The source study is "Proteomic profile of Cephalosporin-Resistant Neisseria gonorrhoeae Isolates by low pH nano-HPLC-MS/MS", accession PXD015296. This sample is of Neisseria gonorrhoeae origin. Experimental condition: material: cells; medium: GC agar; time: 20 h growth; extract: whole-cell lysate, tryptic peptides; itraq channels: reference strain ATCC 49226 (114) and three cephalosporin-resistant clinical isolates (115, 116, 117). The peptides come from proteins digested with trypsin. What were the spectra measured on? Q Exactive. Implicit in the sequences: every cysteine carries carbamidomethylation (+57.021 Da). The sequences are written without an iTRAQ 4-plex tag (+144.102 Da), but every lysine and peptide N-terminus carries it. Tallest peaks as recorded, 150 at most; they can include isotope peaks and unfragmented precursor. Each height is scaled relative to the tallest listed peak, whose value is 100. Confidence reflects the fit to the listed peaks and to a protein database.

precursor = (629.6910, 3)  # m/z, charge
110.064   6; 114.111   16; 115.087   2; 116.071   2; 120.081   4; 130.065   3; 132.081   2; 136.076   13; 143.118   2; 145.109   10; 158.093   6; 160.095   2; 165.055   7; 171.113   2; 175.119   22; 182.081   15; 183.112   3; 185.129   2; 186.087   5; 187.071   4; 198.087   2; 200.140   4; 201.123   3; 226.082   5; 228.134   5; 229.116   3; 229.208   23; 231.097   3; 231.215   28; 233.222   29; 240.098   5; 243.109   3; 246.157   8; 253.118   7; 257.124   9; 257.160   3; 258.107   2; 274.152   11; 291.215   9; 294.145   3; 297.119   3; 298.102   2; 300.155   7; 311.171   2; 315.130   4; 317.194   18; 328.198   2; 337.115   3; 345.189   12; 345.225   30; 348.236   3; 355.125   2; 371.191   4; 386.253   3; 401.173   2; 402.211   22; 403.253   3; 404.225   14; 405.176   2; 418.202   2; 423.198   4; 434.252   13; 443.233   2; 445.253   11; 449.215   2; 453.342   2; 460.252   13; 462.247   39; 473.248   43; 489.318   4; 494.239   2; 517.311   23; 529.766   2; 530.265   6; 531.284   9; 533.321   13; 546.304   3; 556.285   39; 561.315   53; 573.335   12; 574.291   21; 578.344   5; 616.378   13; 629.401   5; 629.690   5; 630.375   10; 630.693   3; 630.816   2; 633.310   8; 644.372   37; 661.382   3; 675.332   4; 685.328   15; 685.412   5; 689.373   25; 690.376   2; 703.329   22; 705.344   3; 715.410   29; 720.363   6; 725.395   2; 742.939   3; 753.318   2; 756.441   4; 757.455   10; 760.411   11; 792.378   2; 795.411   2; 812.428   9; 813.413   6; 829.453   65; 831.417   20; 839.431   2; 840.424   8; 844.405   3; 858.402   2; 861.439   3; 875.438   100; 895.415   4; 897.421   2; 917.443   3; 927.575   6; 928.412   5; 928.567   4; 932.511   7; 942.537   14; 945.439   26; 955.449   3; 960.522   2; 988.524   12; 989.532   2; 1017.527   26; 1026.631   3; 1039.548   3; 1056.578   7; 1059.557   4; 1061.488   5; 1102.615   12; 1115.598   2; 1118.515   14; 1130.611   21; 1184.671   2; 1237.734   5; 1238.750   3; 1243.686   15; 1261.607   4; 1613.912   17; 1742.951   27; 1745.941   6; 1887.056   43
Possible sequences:
1) EGYRPNVGIILINER (99%)
Monoisotopic mass: 1886.0496 Da
Bonds covered: 11 of 14
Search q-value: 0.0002
Protein's organism: Neisseria gonorrhoeae
Precursor neutral mass: 1886.051 Da
Order not fixed by the main ion series: G2-Y3, P5-N6, N13-E14
Explained peaks: y1+ (175.119), y3+ (418.202), y4+ (531.284), y5+ (644.372), y6+ (757.455), y8+ (927.575), y9+ (1026.631), y11+ (1237.734), y14+ (1613.912), b1+ (274.152), b3+ (494.239), b6+ (861.439), b8+ (1017.527), b9+ (1130.611), b10+ (1243.686), y1-NH3+ (158.093), y3-NH3+ (401.173), b4-NH3+ (633.310), b6-NH3+ (844.405), a1+ (246.157), a8+ (989.532), a9+ (1102.615), precursor+++ (629.690), precursor+ (1887.056), imm(Y) (136.076), cleaved tag (145.109), tag reporter (114.111)
Likely interfering peptide: EAGATEQNINAAIDAVR, 3+, precursor 629.66. Ions: b2+ (345.189), y3+ (345.225), b3+ (402.211), y4+ (460.252), b4+ (473.248), y5+ (573.335), b5+ (574.291), y7+ (715.410), y8+ (829.453), y9+ (942.537), b8+ (945.439), y10+ (1056.578)